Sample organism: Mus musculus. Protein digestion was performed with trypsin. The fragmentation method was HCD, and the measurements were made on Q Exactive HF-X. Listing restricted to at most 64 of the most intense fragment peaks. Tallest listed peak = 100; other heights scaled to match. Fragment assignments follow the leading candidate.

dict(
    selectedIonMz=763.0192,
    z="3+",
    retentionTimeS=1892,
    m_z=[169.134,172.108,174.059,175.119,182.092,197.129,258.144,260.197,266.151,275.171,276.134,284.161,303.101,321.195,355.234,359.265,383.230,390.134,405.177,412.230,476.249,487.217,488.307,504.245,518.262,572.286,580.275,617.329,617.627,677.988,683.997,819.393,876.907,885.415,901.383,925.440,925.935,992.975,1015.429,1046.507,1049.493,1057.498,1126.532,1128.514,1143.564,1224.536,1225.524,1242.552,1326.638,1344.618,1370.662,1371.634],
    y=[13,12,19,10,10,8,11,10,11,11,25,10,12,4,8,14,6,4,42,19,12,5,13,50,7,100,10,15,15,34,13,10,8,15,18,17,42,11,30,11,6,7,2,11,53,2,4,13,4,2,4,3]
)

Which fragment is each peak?
b1 (174.059) | y2-NH3 (258.144) | y2 (275.171) | b2 (303.101) | b3 (390.134) | y3 (412.230) | b10 2+ (580.275) | y14-NH3 2+ (819.393) | y15-NH3 2+ (876.907) | y15 2+ (885.415) | y7 (901.383) | y17 2+ (992.975) | y8 (1015.429) | y18 2+ (1057.498) | y9 (1128.514) | y10-H2O (1224.536) | y10-NH3 (1225.524) | y10 (1242.552)

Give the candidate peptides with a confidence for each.
(ac)-MESKDQGVKNLNMENDHQK
Probability: 0.99
Not ruled out: n/a

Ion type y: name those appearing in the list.
y2, y3, y7, y8, y9, y10, y15, y17 and y18.

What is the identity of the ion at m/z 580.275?
You are looking at b10 2+ at m/z 580.275, which corresponds to the first 10 residues (MESKDQGVKN), charge 2+.

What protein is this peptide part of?
Protein BEX1 (Bex1, Q9R224), residues 1 to 19.